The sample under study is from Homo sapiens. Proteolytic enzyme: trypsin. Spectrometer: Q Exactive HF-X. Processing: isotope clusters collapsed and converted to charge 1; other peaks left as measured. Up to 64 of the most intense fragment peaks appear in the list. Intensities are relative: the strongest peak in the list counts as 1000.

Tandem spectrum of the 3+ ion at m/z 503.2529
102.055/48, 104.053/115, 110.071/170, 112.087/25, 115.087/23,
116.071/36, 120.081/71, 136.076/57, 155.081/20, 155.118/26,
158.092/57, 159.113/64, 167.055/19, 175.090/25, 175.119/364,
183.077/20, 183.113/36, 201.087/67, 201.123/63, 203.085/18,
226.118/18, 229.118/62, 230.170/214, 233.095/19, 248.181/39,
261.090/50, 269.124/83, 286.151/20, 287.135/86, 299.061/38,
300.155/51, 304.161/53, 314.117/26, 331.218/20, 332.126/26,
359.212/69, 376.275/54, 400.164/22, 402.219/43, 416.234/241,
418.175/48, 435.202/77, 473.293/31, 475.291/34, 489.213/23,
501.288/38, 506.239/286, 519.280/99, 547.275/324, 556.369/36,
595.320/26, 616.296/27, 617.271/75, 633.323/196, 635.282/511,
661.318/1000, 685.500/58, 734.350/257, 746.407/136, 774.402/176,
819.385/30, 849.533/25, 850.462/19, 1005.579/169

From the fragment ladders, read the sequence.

Given a precursor m/z of 503.2529 and a charge of 3+, the neutral mass equals 1506.737 Da.

y-ion ladder, read starting at the C-terminus, from H2O plus a proton (19.018):
y1 175.119: +156.101 = R
y2 304.161: +129.042 = E
y3 435.202: +131.041 = M
y4 506.239: +71.037 = A
y5 635.282: +129.043 = E
y6 734.350: +99.068 = V
Between the last y ion and the whole peptide (MH+): 773.39 = an unresolved gap

b series, N-terminal residue first, counted from a proton (1.007):
b1 359.212: +358.205 = E with the terminal +229.16
b2 416.234: +57.022 = G
b3 547.275: +131.041 = M
b4 661.318: +114.043 = N
b5 774.402: +113.084 = L/I

Result: [+229.1629]-EGMNIVEAMER, 1506.737 Da (calculated). Note that the steps do not separate L from I.

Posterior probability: 99%
Ions assigned: imm. E = 102.06, imm. M = 104.05, imm. R-NH3 = 112.09, y1-NH3 = 158.09, internal AM-CO = 175.09, y1 = 175.12, internal EA-H2O = 183.08, internal EA = 201.09, internal VE-CO = 201.12, internal AM = 203.09, internal VE = 229.12, intact tag = 230.17, internal ME-CO = 233.10, internal ME = 261.09, y2-H2O = 286.15, y2-NH3 = 287.14, internal VEA = 300.16, y2 = 304.16, internal EAM-H2O = 314.12, a1 = 331.22, internal EAM = 332.13, b1 = 359.21, b2 = 416.23, y3-NH3 = 418.18, y3 = 435.20, y4-NH3 = 489.21, y4 = 506.24, a3 = 519.28, b3 = 547.28, y5-H2O = 617.27, a4 = 633.32, y5 = 635.28, b4 = 661.32, y6 = 734.35, a5 = 746.41, b5 = 774.40